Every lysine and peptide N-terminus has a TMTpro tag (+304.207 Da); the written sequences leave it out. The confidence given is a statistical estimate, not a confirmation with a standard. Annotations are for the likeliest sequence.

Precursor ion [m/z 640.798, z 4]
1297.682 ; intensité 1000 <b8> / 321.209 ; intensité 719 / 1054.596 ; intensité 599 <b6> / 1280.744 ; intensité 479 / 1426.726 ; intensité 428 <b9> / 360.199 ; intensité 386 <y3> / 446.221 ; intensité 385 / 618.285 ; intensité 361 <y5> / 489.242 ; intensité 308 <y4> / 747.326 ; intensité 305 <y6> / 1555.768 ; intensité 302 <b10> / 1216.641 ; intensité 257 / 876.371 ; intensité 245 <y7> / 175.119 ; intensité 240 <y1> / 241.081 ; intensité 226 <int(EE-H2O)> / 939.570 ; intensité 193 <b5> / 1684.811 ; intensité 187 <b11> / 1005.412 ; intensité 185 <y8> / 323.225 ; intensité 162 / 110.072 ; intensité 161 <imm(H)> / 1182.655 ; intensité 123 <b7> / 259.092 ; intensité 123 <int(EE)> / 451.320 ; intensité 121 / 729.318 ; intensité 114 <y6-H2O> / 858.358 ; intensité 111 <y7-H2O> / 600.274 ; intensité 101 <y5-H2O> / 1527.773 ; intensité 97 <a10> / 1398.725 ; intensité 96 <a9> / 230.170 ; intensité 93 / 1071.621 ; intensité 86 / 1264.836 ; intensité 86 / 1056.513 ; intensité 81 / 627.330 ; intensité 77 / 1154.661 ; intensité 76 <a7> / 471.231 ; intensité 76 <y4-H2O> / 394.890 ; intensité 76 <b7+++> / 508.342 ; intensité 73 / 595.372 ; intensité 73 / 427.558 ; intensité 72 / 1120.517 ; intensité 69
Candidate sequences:
#1 RDLIHDQDEEEEEEEGQR, very high
Chemical formula: C97[13C]7H163N29[15N]2O44 | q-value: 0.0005 | From protein: NSFL1 cofactor p47 (Nsfl1c, Q9CZ44) | Precursor neutral mass: 2559.163 Da

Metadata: Sample organism: Mus musculus. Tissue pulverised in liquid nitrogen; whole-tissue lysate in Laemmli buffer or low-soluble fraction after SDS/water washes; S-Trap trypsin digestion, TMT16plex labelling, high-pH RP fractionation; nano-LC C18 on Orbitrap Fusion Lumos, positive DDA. Experimental condition: strain: C57BL/6J; genotype: wild type; mixed in run: ages 6, 15, 24 and 30 months. Proteolysis: trypsin. Instrument: Orbitrap Fusion Lumos.